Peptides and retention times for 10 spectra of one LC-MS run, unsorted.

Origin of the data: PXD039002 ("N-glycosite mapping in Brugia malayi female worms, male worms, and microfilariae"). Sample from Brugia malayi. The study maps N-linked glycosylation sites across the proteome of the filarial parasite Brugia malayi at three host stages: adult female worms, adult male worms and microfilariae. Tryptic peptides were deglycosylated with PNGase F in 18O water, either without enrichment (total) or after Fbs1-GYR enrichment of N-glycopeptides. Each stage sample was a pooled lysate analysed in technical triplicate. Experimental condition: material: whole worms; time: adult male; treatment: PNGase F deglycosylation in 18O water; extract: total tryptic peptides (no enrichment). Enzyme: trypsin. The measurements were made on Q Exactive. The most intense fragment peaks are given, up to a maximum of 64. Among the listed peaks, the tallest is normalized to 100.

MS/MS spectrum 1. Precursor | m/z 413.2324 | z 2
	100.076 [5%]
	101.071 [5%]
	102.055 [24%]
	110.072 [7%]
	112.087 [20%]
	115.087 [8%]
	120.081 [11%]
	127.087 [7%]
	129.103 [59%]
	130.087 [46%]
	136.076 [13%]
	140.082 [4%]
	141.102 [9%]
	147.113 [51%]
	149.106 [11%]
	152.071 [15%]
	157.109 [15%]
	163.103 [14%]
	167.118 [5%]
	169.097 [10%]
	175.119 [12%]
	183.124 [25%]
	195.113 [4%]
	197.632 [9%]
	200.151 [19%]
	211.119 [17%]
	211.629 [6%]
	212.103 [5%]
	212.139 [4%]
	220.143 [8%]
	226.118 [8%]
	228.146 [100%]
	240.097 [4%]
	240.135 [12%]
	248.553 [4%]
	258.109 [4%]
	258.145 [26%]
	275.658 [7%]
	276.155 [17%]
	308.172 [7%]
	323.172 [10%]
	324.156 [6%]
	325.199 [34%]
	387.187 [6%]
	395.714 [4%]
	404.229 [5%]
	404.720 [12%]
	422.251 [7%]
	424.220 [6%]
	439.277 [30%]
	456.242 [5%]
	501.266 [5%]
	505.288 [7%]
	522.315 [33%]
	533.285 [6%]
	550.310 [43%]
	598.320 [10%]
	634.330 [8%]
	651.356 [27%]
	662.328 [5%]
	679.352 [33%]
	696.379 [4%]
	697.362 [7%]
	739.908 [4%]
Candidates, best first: {"RAPPQEK": "99%"}
Marked peaks: 101.07 = imm Q; 102.06 = imm E; 112.09 = imm R-NH3; 129.10 = y1-H2O; 130.09 = y1-NH3; 141.10 = int. AP-CO; 147.11 = y1; 167.12 = int. PP-CO; 169.10 = int. AP; 195.11 = int. PP; 200.15 = a2; 211.12 = b2-NH3; 211.63 = b4++; 226.12 = int. PQ; 228.15 = b2; 240.10 = int. QE-H2O; 258.11 = int. QE; 258.15 = y2-H2O; 275.66 = b5++; 276.16 = y2; 308.17 = b3-NH3; 323.17 = int. PPQ; 325.20 = b3; 387.19 = y3-NH3; 404.23 = p-H2O++; 404.72 = p-NH3++; 422.25 = b4; 501.27 = y4; 522.32 = a5; 533.29 = b5-NH3; 550.31 = b5; 598.32 = y5; 651.36 = a6; 662.33 = b6-NH3; 679.35 = b6
RT: 117.9 min

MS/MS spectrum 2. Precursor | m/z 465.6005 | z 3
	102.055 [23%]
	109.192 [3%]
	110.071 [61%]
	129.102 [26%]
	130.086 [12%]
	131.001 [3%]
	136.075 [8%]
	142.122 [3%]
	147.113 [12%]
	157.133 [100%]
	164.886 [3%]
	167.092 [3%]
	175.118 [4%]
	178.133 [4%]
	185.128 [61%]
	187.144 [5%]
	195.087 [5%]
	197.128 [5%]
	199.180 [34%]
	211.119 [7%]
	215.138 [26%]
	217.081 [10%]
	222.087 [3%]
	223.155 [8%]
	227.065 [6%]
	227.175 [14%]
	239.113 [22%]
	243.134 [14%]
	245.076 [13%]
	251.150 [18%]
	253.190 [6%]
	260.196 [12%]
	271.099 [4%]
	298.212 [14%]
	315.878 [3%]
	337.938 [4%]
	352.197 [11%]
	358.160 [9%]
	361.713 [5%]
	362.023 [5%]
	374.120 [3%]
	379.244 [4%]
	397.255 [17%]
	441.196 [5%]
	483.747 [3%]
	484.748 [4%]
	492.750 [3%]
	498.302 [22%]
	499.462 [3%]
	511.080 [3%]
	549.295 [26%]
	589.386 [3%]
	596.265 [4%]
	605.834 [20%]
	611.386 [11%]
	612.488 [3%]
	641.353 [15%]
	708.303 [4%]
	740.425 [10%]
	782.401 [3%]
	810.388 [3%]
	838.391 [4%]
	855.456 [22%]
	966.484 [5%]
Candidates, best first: {"IAILEDELTHLK": "99%"}
Marked peaks: 102.06 = imm E; 110.07 = imm H; 129.10 = y1-H2O; 130.09 = y1-NH3; 147.11 = y1; 157.13 = a2; 185.13 = b2; 187.14 = int. LT-CO; 197.13 = int. LT-H2O; 199.18 = int. IL-CO; 211.12 = int. TH-CO; 215.14 = int. LT; 217.08 = int. ED-CO; 223.16 = int. HL-CO; 227.07 = int. ED-H2O; 227.18 = int. IL; 239.11 = int. TH; 243.13 = int. LE; 245.08 = int. ED; 251.15 = int. HL; 260.20 = y2; 298.21 = b3; 352.20 = int. LTH; 358.16 = int. LED; 361.71 = y6-H2O++; 374.12 = int. EDE; 379.24 = y3-H2O; 397.26 = y3; 483.75 = y8-H2O++; 492.75 = y8++; 498.30 = y4; 549.30 = y9++; 605.83 = y10++; 611.39 = y5; 641.35 = y11++; 740.43 = y6; 855.46 = y7; 966.48 = y8-H2O
RT: 160.4 min

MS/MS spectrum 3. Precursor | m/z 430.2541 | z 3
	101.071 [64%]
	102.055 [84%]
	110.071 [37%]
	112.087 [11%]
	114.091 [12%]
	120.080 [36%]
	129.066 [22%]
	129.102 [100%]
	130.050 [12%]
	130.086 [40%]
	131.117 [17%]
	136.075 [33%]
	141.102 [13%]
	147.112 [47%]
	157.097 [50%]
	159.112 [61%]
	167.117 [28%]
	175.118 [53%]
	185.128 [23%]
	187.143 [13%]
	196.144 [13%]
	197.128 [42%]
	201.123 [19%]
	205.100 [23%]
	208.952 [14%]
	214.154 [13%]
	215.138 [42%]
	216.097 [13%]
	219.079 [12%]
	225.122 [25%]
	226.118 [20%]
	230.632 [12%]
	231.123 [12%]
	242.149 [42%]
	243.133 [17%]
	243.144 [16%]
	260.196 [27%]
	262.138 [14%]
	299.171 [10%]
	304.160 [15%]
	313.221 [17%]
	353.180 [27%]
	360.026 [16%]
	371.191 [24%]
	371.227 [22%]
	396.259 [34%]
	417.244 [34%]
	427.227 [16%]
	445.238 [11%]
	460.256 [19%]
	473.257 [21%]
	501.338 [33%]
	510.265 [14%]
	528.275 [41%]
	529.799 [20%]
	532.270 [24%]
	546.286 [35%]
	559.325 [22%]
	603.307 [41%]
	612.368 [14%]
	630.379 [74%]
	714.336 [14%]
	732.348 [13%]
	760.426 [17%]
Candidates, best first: {"KNTTTIELQIK": "99%"}
Marked peaks: 101.07 = imm Q; 102.06 = imm E; 129.10 = y1-H2O; 130.09 = y1-NH3; 147.11 = y1; 226.12 = b2-NH3; 243.14 = b2; 260.20 = y2; 353.18 = int. ELQ-H2O; 371.19 = int. ELQ; 371.23 = y3-NH3; 427.23 = b4-H2O; 445.24 = b4; 501.34 = y4; 528.28 = b5-H2O; 546.29 = b5; 612.37 = y5-H2O; 630.38 = y5
Likely co-fragmented peptide: KLAM[Oxidation]VEADLER, 3+, precursor 430.90. Ions: 175.12 = y1; 304.16 = y2; 313.22 = b3; 417.24 = y3; 460.26 = b4; 532.27 = y4; 559.33 = b5; 603.31 = y5; 732.35 = y6
RT: 139.0 min

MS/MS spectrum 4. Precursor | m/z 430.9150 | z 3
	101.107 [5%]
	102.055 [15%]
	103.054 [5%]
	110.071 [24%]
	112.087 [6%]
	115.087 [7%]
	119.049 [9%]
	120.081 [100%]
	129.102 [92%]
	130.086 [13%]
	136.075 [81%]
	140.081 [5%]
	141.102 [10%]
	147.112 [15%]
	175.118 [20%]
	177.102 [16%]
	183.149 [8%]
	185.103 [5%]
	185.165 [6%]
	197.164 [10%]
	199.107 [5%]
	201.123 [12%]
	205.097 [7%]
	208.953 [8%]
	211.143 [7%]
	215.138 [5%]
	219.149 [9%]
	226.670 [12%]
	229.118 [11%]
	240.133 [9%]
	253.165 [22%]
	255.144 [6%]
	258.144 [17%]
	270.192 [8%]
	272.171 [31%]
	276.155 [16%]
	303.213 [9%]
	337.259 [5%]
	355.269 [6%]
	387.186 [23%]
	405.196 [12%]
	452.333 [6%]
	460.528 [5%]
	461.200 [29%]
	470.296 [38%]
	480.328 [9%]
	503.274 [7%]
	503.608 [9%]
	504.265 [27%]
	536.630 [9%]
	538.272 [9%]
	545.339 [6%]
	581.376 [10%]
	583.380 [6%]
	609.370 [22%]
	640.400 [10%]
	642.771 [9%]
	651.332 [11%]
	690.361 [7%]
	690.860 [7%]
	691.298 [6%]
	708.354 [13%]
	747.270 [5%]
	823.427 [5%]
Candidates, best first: {"KLLDIGFVEEK": "99%"}
Marked peaks: 101.11 = a1; 102.06 = imm E; 120.08 = imm F; 129.10 = y1-H2O; 130.09 = y1-NH3; 147.11 = y1; 258.14 = y2-H2O; 276.16 = y2; 337.26 = b3-H2O; 355.27 = b3; 387.19 = y3-H2O; 405.20 = y3; 470.30 = b4; 504.27 = y4; 583.38 = b5; 640.40 = b6; 651.33 = y5; 708.35 = y6
RT: 157.8 min

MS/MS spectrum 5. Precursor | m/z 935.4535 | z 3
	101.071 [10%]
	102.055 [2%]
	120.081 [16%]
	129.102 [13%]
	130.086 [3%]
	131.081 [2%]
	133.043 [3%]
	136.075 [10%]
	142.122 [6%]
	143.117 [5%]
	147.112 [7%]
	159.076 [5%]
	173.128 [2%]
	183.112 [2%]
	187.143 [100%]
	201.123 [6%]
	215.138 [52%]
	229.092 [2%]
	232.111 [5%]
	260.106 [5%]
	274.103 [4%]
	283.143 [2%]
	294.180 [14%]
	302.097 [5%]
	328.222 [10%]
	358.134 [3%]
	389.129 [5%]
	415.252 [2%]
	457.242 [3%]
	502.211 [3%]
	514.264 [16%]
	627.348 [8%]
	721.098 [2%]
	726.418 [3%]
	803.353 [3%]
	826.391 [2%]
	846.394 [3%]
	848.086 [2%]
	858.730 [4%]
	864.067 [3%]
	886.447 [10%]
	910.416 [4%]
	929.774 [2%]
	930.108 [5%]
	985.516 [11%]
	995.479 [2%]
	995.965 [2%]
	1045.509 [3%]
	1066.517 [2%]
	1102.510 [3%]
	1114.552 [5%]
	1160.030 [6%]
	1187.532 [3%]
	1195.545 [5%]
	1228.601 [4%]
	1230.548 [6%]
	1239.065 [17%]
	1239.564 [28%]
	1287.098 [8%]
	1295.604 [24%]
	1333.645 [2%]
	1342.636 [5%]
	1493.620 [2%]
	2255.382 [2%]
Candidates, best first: {"TILSADDVKDFQENNEVC[Carbamidomethyl]VIGYFK": "99%"}
Marked peaks: 101.07 = imm Q; 102.06 = imm E; 120.08 = imm F; 129.10 = y1-H2O; 130.09 = y1-NH3; 131.08 = int. SA-CO; 133.04 = imm C(cam); 136.08 = imm Y; 147.11 = y1; 159.08 = int. SA; 173.13 = int. LS-CO; 183.11 = int. LS-H2O; 187.14 = a2; 201.12 = int. LS; 215.14 = b2; 229.09 = int. NN; 232.11 = int. VC[Carbamidomethyl]-CO; 260.11 = int. VC[Carbamidomethyl]; 274.10 = int. SAD; 294.18 = y2; 302.10 = int. ADD; 328.22 = b3; 358.13 = int. ENN; 389.13 = int. SADD; 415.25 = b4; 457.24 = y3; 514.26 = y4; 627.35 = y5; 726.42 = y6; 864.07 = y22+++; 886.45 = y7; 910.42 = b16++; 929.77 = p-NH3+++; 930.11 = p-NH3+++ 13C; 985.52 = y8; 995.48 = y16++; 1102.51 = y18++; 1114.55 = y9; 1160.03 = y19++; 1195.55 = y20++; 1228.60 = y10; 1230.55 = y21-NH3++; 1239.07 = y21++; 1239.56 = y21++ 13C; 1287.10 = y22-NH3++; 1295.60 = y22++; 1342.64 = y11
RT: 158.9 min

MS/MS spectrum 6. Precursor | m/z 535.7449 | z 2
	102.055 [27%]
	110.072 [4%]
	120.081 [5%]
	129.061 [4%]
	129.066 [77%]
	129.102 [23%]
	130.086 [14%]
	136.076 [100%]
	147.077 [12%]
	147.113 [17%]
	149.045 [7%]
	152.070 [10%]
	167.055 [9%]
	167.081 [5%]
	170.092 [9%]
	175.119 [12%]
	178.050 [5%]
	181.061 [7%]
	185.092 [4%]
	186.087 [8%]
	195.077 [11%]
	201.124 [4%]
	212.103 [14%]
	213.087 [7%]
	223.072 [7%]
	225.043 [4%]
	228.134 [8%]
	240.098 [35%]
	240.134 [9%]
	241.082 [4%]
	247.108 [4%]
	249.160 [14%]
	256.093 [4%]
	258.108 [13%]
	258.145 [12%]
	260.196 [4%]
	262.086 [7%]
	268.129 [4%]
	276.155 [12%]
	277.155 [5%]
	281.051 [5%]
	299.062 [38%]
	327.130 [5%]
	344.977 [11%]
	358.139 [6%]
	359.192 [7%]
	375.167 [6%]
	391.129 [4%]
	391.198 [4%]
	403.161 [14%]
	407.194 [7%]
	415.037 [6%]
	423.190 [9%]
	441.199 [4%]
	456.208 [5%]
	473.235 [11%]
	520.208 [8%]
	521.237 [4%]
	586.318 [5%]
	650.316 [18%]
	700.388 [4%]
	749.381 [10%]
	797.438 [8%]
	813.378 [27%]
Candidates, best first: {"EQYLNM[Oxidation]EK": "99%"}
Marked peaks: 102.06 = a1; 129.10 = y1-H2O; 130.09 = y1-NH3; 136.08 = imm Y; 147.11 = y1; 228.13 = int. LN; 240.10 = b2-H2O; 241.08 = b2-NH3; 249.16 = int. YL-CO; 258.11 = b2; 258.15 = y2-H2O; 262.09 = int. NM[Oxidation]; 276.16 = y2; 277.16 = int. YL; 359.19 = y3-CH4SO; 375.17 = int. LNM[Oxidation]; 391.13 = int. NM[Oxidation]E; 391.20 = int. YLN; 403.16 = b3-H2O; 407.19 = y6++; 423.19 = y3; 473.24 = y4-CH4SO; 520.21 = y4-NH3; 586.32 = y5-CH4SO; 650.32 = y5; 749.38 = y6-CH4SO; 813.38 = y6
RT: 111.6 min

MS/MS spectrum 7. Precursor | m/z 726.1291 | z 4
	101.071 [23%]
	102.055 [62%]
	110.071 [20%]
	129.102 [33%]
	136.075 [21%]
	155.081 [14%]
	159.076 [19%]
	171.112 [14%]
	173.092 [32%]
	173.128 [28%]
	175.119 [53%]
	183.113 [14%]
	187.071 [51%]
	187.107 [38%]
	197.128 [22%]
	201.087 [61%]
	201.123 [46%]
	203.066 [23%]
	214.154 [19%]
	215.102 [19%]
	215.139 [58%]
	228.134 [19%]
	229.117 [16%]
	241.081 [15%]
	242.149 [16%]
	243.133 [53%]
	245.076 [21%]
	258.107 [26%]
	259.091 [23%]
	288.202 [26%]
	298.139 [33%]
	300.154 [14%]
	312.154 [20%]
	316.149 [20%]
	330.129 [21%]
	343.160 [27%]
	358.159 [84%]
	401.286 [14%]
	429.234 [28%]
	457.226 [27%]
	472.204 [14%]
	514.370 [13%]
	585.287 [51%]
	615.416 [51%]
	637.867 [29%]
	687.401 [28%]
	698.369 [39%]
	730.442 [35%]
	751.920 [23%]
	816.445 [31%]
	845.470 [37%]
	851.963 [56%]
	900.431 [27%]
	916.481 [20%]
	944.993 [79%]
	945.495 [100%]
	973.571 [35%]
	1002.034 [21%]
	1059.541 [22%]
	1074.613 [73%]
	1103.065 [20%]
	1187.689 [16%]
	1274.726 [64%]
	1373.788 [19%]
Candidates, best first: {"IEDVQISDLGEAEEVSITKDDTLILR": "99%"}
Marked peaks: 101.07 = imm Q; 102.06 = imm E; 159.08 = int. GE-CO; 171.11 = int. LG; 173.09 = int. EA-CO; 173.13 = int. IS-CO; 175.12 = y1; 183.11 = int. IS-H2O; 187.07 = int. GE; 187.11 = int. VS; 201.09 = int. EA; 201.12 = int. IS; 203.07 = int. SD; 214.15 = int. QI-CO; 215.10 = int. DV; 215.14 = a2; 228.13 = int. VQ; 229.12 = int. DL; 241.08 = int. EE-H2O; 242.15 = int. QI; 243.13 = b2; 245.08 = int. ED; 258.11 = int. GEA; 259.09 = int. EE; 288.20 = y2; 298.14 = int. ISD-H2O; 300.15 = int. LGE; 316.15 = int. ISD; 330.13 = int. EAE; 343.16 = int. DVQ; 358.16 = b3; 401.29 = y3; 429.23 = a4; 457.23 = b4; 472.20 = int. EDVQ; 514.37 = y4; 585.29 = b5; 615.42 = y5; 637.87 = y11++; 687.40 = y12++; 698.37 = b6; 730.44 = y6; 751.92 = y13++; 816.45 = y14++; 845.47 = y7; 851.96 = y15++; 900.43 = b8; 916.48 = y16++; 944.99 = y17++; 945.50 = y17++ 13C; 973.57 = y8; 1074.61 = y9; 1187.69 = y10; 1274.73 = y11; 1373.79 = y12
RT: 160.5 min

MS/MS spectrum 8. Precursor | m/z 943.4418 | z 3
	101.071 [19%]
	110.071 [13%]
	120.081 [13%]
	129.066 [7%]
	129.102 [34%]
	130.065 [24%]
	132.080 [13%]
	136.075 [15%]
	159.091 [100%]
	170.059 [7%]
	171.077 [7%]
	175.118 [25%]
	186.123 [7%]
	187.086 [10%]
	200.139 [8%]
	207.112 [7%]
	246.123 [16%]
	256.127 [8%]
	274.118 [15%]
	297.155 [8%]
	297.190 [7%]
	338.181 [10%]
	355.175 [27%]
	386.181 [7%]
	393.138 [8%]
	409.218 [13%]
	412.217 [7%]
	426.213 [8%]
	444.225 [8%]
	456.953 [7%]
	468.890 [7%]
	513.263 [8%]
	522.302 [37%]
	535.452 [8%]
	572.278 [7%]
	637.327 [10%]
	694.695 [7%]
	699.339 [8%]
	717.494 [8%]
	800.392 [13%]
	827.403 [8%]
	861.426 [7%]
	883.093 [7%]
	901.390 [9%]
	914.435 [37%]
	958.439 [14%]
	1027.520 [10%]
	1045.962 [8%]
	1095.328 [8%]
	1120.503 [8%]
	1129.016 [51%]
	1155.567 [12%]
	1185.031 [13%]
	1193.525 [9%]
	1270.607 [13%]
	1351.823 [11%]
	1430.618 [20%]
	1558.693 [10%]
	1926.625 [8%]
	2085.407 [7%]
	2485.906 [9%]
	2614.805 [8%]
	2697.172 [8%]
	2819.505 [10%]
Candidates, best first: {"VSWAQPAKDTWQC[Carbamidomethyl]DQLNYDLAYR": "99%"}
Marked peaks: 101.07 = imm Q; 136.08 = imm Y; 159.09 = imm W; 175.12 = y1; 200.14 = int. AK; 246.12 = int. SW-CO; 274.12 = int. SW; 297.16 = int. AQP; 297.19 = int. PAK; 338.18 = y2; 355.18 = b3-H2O; 386.18 = int. WAQ; 393.14 = int. NYD; 409.22 = y3; 412.22 = int. PAKD; 426.21 = b4-H2O; 444.23 = b4; 513.26 = int. PAKDT; 522.30 = y4; 572.28 = b5; 637.33 = y5; 699.34 = int. PAKDTW; 800.39 = y6; 901.39 = b15++; 914.44 = y7; 1027.52 = y8; 1120.50 = y18-NH3++; 1129.02 = y18++; 1155.57 = y9; 1270.61 = b11; 1430.62 = y11; 1558.69 = b13
RT: 151.2 min

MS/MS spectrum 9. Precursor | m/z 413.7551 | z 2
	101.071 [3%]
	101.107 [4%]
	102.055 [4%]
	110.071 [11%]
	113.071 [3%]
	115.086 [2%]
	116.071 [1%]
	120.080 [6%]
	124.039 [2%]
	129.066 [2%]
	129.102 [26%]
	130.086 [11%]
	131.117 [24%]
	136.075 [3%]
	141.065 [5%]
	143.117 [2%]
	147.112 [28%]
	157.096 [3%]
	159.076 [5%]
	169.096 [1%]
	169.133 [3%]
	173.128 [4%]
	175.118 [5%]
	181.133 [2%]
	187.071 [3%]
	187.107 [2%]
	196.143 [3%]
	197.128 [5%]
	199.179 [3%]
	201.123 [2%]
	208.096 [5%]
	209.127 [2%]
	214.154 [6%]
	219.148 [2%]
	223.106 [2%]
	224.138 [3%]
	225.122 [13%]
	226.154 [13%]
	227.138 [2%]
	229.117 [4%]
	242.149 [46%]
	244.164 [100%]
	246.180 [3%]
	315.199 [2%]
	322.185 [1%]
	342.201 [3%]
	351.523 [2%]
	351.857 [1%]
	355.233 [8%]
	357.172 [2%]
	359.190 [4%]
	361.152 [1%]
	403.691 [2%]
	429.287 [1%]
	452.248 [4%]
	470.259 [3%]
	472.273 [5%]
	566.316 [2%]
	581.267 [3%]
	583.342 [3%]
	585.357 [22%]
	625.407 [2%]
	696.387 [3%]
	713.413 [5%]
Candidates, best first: {"LQIIDPK": "99%"}
Marked peaks: 101.07 = imm Q; 101.11 = imm K; 129.10 = y1-H2O; 130.09 = y1-NH3; 147.11 = y1; 201.12 = int. ID-CO; 214.15 = a2; 224.14 = b2-H2O; 225.12 = b2-NH3; 226.15 = y2-H2O; 227.14 = y2-NH3; 229.12 = int. ID; 242.15 = b2; 244.16 = y2; 342.20 = int. IID; 355.23 = b3; 359.19 = y3; 470.26 = int. QIID; 472.27 = y4; 566.32 = b5-NH3; 583.34 = b5; 585.36 = y5; 696.39 = y6-NH3; 713.41 = y6
RT: 121.8 min

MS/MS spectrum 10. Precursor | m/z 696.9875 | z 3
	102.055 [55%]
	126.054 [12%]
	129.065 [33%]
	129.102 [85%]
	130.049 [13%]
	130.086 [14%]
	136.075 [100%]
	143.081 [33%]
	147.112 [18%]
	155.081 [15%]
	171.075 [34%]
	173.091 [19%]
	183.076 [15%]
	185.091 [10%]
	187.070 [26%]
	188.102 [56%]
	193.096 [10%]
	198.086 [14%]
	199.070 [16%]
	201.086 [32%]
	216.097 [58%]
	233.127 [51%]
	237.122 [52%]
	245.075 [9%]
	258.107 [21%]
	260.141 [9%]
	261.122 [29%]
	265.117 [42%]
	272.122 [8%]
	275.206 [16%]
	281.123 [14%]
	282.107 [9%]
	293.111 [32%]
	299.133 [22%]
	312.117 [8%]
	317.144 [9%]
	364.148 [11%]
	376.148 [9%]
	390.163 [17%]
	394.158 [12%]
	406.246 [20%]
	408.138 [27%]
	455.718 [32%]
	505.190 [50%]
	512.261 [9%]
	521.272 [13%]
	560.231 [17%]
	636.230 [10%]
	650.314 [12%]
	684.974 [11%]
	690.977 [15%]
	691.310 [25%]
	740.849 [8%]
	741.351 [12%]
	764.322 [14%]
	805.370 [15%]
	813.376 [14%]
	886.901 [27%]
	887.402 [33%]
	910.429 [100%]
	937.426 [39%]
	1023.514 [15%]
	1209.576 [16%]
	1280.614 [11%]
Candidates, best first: {"NTTYEAEAGELPYEDMKK": "99%"}
Marked peaks: 102.06 = imm E; 129.07 = int. AG; 129.10 = y1-H2O; 130.09 = y1-NH3; 136.08 = imm Y; 147.11 = y1; 173.09 = int. EA-CO; 183.08 = int. EA-H2O; 187.07 = int. GE; 188.10 = a2; 198.09 = b2-H2O; 199.07 = b2-NH3; 201.09 = int. EA; 216.10 = b2; 233.13 = int. PY-CO; 237.12 = int. TY-CO; 245.08 = int. ED; 258.11 = int. EAG; 260.14 = int. MK; 261.12 = int. PY; 265.12 = int. TY; 272.12 = int. AEA; 275.21 = y2; 293.11 = int. YE; 299.13 = b3-H2O; 317.14 = b3; 364.15 = int. YEA; 376.15 = int. TYE-H2O; 390.16 = int. PYE; 394.16 = int. TYE; 406.25 = y3; 408.14 = int. YED; 455.72 = y7++; 505.19 = int. PYED; 512.26 = y8++; 521.27 = y4; 636.23 = int. PYEDM; 650.31 = y5; 690.98 = p-H2O+++; 691.31 = p-NH3+++; 740.85 = y13++; 741.35 = y13++ 13C; 764.32 = int. PYEDMK; 805.37 = y14++; 813.38 = y6; 886.90 = y15++; 887.40 = y15++ 13C; 910.43 = y7; 937.43 = y16++; 1023.51 = y8; 1209.58 = y10; 1280.61 = y11
RT: 134.0 min